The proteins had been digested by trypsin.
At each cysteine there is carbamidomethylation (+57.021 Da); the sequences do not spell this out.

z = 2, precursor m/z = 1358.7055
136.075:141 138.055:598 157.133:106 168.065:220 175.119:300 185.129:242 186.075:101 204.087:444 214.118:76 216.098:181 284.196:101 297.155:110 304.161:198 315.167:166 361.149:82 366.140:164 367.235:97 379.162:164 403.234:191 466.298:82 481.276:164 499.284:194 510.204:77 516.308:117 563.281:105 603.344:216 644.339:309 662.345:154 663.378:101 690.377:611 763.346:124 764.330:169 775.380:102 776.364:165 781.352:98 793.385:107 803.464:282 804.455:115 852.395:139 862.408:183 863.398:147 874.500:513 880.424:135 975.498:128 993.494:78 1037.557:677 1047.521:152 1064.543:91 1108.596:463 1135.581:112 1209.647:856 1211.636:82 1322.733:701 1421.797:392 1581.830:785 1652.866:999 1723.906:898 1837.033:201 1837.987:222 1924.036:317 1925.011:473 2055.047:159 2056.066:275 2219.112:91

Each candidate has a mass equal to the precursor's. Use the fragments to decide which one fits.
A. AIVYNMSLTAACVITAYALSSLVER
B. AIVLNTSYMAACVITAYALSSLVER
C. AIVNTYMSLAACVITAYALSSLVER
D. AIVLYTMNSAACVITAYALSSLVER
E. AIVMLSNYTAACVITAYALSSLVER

The peptide is AIVNTYMSLAACVITAYALSSLVER (C). b and y ion matches: 21 for A, 21 for B, 27 for C, 22 for D and 21 for E.

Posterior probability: 0.99
Peak annotations:
ion	m/z
imm(Y)	136.075
a2	157.133
y1	175.119
b2	185.129
int VN	214.118
int NT	216.098
b3	284.196
int VNT-18	297.155
y2	304.161
int VNT	315.167
int NTY-18	361.149
int NTY	379.162
y3	403.234
b5-18	481.276
b5	499.284
int NTYM	510.204
y4	516.308
y5	603.344
b6-18	644.339
b6	662.345
y6	690.377
b7-18	775.380
b7-17	776.364
b7	793.385
y7	803.464
b8-18	862.408
b8-17	863.398
y8	874.500
b8	880.424
b9-18	975.498
b9	993.494
y9	1037.557
b10-17	1047.521
b10	1064.543
y10	1108.596
b11	1135.581
y11	1209.647
y12	1322.733
y13	1421.797
y14	1581.830
y15	1652.866
y16	1723.906
y18	1924.036
y19	2055.047
y19 13C	2056.066